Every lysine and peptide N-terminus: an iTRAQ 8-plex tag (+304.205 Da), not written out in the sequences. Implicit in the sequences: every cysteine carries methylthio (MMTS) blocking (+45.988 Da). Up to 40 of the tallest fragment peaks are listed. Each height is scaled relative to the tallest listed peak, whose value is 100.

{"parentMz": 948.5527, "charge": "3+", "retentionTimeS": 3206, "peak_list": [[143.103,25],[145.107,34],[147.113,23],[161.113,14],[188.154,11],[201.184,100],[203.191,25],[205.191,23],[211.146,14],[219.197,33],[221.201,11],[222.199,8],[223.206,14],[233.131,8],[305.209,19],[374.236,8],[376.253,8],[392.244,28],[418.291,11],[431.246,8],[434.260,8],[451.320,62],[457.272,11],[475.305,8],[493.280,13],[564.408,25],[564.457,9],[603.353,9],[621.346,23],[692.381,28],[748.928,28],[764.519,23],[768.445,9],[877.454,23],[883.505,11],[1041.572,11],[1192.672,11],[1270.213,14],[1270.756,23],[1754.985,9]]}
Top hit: STQAPLIIRPDSGNPLDTVLK
Confidence: 0.90
Molecular formula: C112[13C]14H215N33[15N]2O38
Theoretical neutral mass: 2842.6378 Da
Precursor error: -0.5 ppm
Explained intensity: 29%
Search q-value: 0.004
Species: Homo sapiens
Neutral mass: 2842.636 Da
Explained peaks: b1 (392.244) | y1 (451.320) | y2 (564.408) | b3 (621.346) | b4 (692.381) | b11^2 (748.928) | y4 (764.519) | b14 (1754.985)

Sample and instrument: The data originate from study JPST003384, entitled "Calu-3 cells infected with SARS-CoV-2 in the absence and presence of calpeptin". Sample origin: Homo sapiens. Conditions of this sample: strain: Calu-3; material: cells. The peptides come from proteins digested with trypsin. The spectra were recorded on TripleTOF 5600.